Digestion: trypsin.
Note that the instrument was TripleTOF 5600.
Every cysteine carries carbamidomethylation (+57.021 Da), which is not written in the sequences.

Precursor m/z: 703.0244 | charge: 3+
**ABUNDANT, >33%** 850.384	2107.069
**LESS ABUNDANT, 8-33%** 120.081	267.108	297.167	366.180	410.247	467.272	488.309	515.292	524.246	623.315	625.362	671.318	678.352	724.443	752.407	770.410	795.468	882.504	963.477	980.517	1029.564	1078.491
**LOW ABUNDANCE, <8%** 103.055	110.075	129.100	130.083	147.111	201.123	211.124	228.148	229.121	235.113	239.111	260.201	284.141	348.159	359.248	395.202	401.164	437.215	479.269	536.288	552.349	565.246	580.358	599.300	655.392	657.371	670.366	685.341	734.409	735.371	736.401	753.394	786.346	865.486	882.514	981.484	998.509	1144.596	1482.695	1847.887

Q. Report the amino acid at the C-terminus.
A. Lysine, symbol K.

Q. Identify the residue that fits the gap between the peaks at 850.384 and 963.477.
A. Delta = 113.093; match: leucine or isoleucine (L/I) (residue mass 113.084).

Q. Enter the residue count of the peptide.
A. Residues: 19.

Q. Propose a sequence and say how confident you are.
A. ARS(+79.97)LGLGDLDFSAVHEVLK 0.99

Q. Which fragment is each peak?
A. {"147.111": "y_1", "260.201": "y_2", "488.309": "y_4", "625.362": "y_5", "724.443": "y_6", "795.468": "y_7", "882.504": "y_8", "1029.564": "y_9", "515.292": "y_9++", "1144.596": "y_10", "228.148": "b_2", "565.246": "b_5", "850.384": "b_8", "963.477": "b_9", "1078.491": "b_10", "1482.695": "b_14", "1847.887": "b_17", "678.352": "y_12-NH3++", "297.167": "b_3-H3PO4", "410.247": "b_4-H3PO4", "467.272": "b_5-H3PO4", "580.358": "b_6-H3PO4", "752.407": "b_8-H3PO4", "865.486": "b_9-H3PO4", "980.517": "b_10-H3PO4", "670.366": "p-H3PO4+++", "2107.069": "p", "267.108": "int(HE)", "366.180": "int(VHE)", "395.202": "int(SAVH)", "401.164": "int(GDLD)", "437.215": "int(AVHE)", "120.081": "Imm-F"}

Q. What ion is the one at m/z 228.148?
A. Identity of m/z 228.148: b_2 - the first 2 residues (AR), charge 1+.